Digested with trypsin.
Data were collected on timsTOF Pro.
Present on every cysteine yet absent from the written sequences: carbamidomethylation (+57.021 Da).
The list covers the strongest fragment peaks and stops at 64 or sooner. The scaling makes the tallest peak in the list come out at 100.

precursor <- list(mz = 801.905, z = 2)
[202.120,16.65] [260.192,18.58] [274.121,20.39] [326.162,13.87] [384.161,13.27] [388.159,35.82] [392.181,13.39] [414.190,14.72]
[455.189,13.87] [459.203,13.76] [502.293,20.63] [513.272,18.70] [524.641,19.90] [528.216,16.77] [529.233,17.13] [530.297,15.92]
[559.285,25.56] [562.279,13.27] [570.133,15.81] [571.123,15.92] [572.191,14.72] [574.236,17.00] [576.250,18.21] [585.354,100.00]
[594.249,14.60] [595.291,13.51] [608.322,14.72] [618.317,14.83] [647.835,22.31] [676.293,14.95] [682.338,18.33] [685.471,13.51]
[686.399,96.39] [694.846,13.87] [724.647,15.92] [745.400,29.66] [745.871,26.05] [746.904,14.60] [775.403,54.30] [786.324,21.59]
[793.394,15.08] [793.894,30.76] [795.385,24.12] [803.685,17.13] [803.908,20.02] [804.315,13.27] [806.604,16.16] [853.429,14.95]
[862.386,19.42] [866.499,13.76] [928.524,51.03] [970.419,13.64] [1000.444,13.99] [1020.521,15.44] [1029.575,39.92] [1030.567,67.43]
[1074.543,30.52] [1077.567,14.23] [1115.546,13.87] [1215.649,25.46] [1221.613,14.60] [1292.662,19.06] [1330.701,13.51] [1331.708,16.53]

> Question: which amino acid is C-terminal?
Lysine (K)

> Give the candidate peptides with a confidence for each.
LCNWTELTPEVLK
Confidence: 0.99

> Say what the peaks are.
{"y2": 260.192, "b2": 274.121, "b3": 388.159, "b4": 574.236, "y5": 585.354, "y10++": 608.322, "y6": 686.399, "b6-H2O": 786.324, "precursor-NH3++": 793.394, "b6": 804.315, "y8": 928.524, "b8-H2O": 1000.444, "y9": 1029.575, "y10": 1215.649}

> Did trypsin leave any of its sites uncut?
There are none.

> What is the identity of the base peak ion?
m/z 585.354 is labelled y5, which refers to the last 5 residues (PEVLK), charge 1+.

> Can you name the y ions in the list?
y2, y5, y6, y8, y9 and y10.